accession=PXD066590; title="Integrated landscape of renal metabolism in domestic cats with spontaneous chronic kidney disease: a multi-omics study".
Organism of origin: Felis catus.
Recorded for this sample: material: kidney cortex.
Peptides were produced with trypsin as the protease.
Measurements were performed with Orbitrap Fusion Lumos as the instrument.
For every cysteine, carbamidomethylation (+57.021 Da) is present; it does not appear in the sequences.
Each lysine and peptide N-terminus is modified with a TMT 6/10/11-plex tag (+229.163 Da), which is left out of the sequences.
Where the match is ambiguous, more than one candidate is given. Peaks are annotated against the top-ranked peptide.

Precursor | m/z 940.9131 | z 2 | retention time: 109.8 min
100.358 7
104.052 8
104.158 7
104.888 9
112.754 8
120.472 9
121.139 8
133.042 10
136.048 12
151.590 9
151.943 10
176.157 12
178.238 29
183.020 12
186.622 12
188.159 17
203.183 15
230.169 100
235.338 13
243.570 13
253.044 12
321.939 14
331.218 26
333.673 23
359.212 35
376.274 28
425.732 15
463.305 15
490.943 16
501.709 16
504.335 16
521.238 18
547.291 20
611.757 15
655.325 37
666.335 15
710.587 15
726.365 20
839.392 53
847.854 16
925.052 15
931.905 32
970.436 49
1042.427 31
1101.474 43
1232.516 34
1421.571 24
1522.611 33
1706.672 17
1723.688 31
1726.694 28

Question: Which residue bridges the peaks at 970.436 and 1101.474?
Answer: The residue matching the gap of 131.038 is methionine (M), residue mass 131.040.

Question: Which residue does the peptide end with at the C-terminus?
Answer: Residue: arginine (R).

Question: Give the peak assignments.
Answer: y8 1042.427, y11 1421.571, y12 1522.611, b1 359.212, b3 547.291, b5 839.392, b6 970.436, b7 1101.474, b8 1232.516, a1 331.218, parent-H2O^2 931.905, imm. M 104.052, imm. C(cam) 133.042, whole tag 230.169

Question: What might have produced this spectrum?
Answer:
1. ETSYEMMMQCVSR, probability 0.99

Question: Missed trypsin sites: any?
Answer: Zero.

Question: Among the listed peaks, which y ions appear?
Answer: y8, y11 and y12.